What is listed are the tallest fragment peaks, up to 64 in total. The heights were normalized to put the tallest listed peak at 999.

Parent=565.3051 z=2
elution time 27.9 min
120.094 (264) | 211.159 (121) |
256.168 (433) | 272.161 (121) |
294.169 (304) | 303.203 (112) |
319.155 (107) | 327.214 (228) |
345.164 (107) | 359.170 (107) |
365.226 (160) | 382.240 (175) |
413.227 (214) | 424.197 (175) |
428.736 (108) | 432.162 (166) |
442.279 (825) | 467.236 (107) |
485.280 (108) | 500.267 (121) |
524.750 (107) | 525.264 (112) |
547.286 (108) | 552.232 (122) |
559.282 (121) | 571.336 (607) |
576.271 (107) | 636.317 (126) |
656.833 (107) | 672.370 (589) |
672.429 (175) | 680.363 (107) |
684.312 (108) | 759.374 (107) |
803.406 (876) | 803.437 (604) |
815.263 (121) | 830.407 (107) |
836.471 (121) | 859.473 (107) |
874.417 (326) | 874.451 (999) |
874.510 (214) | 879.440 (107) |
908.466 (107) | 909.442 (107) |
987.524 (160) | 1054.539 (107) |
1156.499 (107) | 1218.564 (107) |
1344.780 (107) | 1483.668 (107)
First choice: AALAMTEPVAR
Probability correct: 0.99
Theoretical neutral mass: 1128.5961 Da
Share of listed intensity explained: 45%
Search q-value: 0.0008
Measured neutral mass: 1128.596 Da
Peak identities:
- y4, 442.279
- y5, 571.336
- y6, 672.370
- y7, 803.406
- y8, 874.451
- y9, 987.524
- b3, 256.168
- b4, 327.214
- b6, 559.282
- y8-H2O 2+, 428.736
- y9-H2O 2+, 485.280

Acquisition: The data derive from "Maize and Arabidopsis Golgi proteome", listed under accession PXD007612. Species in the dataset: Arabidopsis thaliana and Zea mays. The sample was digested using trypsin. The spectra were recorded on TripleTOF 5600.